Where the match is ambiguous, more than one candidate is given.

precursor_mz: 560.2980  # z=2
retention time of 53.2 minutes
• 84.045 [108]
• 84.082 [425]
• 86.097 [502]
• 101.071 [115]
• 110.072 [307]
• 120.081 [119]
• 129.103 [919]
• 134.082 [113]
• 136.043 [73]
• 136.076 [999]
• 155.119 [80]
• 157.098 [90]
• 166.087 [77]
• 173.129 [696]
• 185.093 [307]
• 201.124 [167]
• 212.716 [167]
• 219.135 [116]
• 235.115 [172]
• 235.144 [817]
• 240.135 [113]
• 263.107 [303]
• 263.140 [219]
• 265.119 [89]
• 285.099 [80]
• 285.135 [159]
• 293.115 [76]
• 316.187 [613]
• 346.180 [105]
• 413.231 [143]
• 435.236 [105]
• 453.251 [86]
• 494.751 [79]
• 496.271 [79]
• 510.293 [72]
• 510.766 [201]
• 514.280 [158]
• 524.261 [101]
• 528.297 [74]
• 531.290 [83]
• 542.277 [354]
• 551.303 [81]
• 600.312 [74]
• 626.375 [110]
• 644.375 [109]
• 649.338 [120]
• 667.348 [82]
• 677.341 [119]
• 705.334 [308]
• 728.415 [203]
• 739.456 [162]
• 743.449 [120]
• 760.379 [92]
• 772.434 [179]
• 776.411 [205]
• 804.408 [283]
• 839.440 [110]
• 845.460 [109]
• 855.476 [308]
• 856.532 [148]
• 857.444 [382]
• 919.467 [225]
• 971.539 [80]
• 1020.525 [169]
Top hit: VYEKFHPSI
Match confidence: 99%
Modifications: none
Molecular formula: C54H78N12O14
Theoretical neutral mass: 1118.5760 Da
Backbone bonds with an ion: 8 of 8
Protein match: Mitochondrial ubiquitin ligase activator of NFKB 1 (MUL1, Q969V5)
Protein positions: 155-163
Peaks accounted for:
84.045 immonium E-H2O
84.082 immonium K-NH3
86.097 immonium L/I
110.072 immonium H
120.081 immonium F
136.076 immonium Y
157.098 int. PS-CO
185.093 int. PS
201.124 y2-H2O
219.135 y2
235.144 a2
263.140 b2
265.119 int. YE-CO
285.135 int. FH
293.115 int. YE
316.187 y3
413.231 int. KFH
435.236 y4-H2O
453.251 y4
494.751 b8 2+
510.766 y8 2+
542.277 int. EKFH
600.312 y5
649.338 b5-H2O
667.348 b5
728.415 y6
776.411 a6
804.408 b6
839.440 y7-H2O
857.444 y7
1020.525 y8

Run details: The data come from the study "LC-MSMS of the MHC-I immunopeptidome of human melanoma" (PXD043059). The sample was taken from Homo sapiens. Experimental condition: extract: MHC class I immunoprecipitated peptides. Take into account that no protease digestion was applied to these peptides. Run on orbitrap.